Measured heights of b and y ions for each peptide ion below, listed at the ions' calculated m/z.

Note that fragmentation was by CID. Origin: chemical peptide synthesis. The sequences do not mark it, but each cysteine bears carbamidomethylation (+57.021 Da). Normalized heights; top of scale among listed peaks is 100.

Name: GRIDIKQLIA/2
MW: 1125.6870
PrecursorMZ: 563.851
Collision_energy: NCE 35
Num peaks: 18
203.139 2 y2
214.130 6 b2
316.223 2 y3
327.214 3 b3
342.214 8 b6 2+
406.243 7 b7 2+
442.241 47 b4
444.282 4 y4
462.785 35 b8 2+
519.327 95 b9 2+
535.340 26 y9 2+
555.325 100 b5
572.377 18 y5
683.420 34 b6
685.461 16 y6
811.478 13 b7
913.572 1 y8
924.562 10 b8

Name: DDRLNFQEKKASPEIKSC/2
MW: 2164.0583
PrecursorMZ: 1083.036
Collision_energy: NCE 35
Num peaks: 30
387.162 1 b3
394.175 7 y3
500.246 1 b4
507.260 7 y4
614.289 3 b5
716.863 1 b12 2+
733.355 20 y6
761.358 3 b6
820.387 16 y7
829.910 7 b14 2+
886.452 27 b15 2+
889.416 7 b7
889.959 3 y15 2+
891.424 15 y8
950.500 48 b16 2+
968.009 59 y16 2+
994.016 19 b17 2+
1018.459 23 b8
1019.519 32 y9
1025.523 100 y17 2+
1146.554 16 b9
1147.614 23 y10
1274.649 20 b10
1276.657 6 y11
1345.686 15 b11
1404.715 2 y12
1432.718 13 b12
1551.784 2 y13
1658.813 7 b14
1771.897 6 b15

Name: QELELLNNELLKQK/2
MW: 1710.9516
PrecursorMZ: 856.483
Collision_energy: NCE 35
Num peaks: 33
258.108 13 b2
275.171 12 y2
371.193 11 b3
403.266 27 y3
436.764 2 y7 2+
493.785 2 y8 2+
500.235 9 b4
516.350 20 y4
550.327 9 y9 2+
606.869 26 y10 2+
613.319 11 b5
629.434 22 y5
671.390 13 y11 2+
719.401 8 b12 2+
726.403 10 b6
727.932 82 y12 2+
758.477 14 y6
783.430 23 b13 2+
792.454 14 y13 2+
840.446 10 b7
872.520 32 y7
954.489 5 b8
986.563 100 y8
1083.532 16 b9
1099.647 86 y9
1196.616 16 b10
1212.731 54 y10
1309.700 18 b11
1341.774 27 y11
1437.795 11 b12
1454.858 13 y12
1565.853 6 b13
1583.900 2 y13

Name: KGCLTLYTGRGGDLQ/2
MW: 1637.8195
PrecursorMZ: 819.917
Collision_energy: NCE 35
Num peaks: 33
260.160 1 y2
346.154 1 b3
375.187 1 y3
432.209 5 y4
459.238 5 b4
489.230 2 y5
560.286 6 b5
575.805 3 b10 2+
590.801 1 y11 2+
604.316 1 b11 2+
632.827 2 b12 2+
645.331 6 y6
647.344 1 y12 2+
673.370 13 b6
690.340 100 b13 2+
702.353 18 y7
727.359 2 y13 2+
746.882 50 b14 2+
755.870 14 y14 2+
803.401 30 y8
836.433 9 b7
937.481 6 b8
966.464 41 y9
994.503 1 b9
1079.548 22 y10
1150.604 4 b10
1180.596 21 y11
1264.647 1 b12
1293.680 6 y12
1379.674 4 b13
1453.710 3 y13
1492.758 3 b14
1510.732 9 y14

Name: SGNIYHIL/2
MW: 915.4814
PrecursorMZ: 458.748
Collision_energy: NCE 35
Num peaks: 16
132.102 2 y1
145.061 3 b2
245.186 5 y2
259.104 24 b3
372.188 34 b4
382.245 15 y3
386.721 19 y6 2+
393.201 23 b7 2+
415.232 5 y7 2+
535.251 4 b5
545.308 100 y4
658.392 26 y5
672.310 6 b6
772.435 11 y6
785.394 18 b7
829.457 2 y7

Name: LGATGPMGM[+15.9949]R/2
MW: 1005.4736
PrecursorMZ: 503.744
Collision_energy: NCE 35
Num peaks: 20
171.113 12 b2
175.119 4 y1
242.150 13 b3
304.138 9 y5 2+
322.154 2 y2
332.649 9 y6 2+
343.198 16 b4
379.176 18 y3
383.173 30 y7 2+
400.219 17 b5
418.691 38 y8 2+
447.202 10 y9 2+
510.216 2 y4
607.269 82 y5
628.312 4 b7
664.291 100 y6
765.338 45 y7
832.369 2 b9
836.375 9 y8
893.397 12 y9

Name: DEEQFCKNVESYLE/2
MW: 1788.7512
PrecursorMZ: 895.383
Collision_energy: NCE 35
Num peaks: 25
261.145 5 y2
374.119 2 b3
424.208 4 y3
502.178 2 b4
511.240 7 y4
575.745 1 b9 2+
640.282 12 y5
649.246 6 b5
683.783 10 b11 2+
708.827 2 y11 2+
739.351 4 y6
765.314 49 b12 2+
773.348 2 y12 2+
809.277 6 b6
821.856 100 b13 2+
853.394 3 y7
937.372 5 b7
981.489 5 y8
1051.415 3 b8
1141.519 8 y9
1150.483 18 b9
1279.526 27 b10
1288.588 5 y10
1366.558 15 b11
1529.621 22 b12

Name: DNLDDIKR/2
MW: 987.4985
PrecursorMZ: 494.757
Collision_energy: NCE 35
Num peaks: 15
175.119 9 y1
230.077 40 b2
266.166 1 y4 2+
303.214 8 y2
323.680 1 y5 2+
343.161 7 b3
380.222 27 y6 2+
416.298 20 y3
437.243 100 y7 2+
458.188 7 b4
531.325 29 y4
573.215 6 b5
646.352 77 y5
686.299 4 b6
759.436 34 y6